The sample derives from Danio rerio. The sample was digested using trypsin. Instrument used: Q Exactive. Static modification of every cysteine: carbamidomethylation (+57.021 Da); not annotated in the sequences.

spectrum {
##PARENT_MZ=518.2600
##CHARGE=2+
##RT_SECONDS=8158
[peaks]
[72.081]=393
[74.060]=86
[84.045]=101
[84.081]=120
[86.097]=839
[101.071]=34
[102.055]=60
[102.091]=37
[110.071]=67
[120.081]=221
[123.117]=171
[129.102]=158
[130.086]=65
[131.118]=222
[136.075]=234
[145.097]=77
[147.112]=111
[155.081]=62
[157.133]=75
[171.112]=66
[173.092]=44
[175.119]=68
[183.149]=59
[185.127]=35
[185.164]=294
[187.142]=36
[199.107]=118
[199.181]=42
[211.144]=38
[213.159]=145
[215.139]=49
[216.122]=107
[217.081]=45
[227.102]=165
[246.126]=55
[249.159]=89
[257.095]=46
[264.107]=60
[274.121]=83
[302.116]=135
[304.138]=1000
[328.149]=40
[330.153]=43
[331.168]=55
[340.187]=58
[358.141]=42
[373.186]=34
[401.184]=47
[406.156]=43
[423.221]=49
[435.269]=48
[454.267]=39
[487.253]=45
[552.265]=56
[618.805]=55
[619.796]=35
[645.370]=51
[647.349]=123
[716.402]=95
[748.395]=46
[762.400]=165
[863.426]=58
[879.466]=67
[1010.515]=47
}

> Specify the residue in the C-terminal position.
K, lysine.

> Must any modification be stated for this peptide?
Negative.

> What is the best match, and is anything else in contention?
LCPIEFEK (0.90)

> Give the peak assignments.
147.112,y1
423.221,y3
552.265,y4
762.400,y6
274.121,b2
129.102,y1-H2O
130.086,y1-NH3
246.126,a2
340.187,int(PIE)
406.156,int(EFE)
487.253,int(PIEF)
84.045,imm. E-H2O
84.081,imm. K-NH3
86.097,imm. L/I
102.055,imm. E
120.081,imm. F

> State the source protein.
E1 ubiquitin-activating enzyme (uba1, A0A8M2B975), residues 844 to 851.

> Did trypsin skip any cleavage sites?
No missed sites.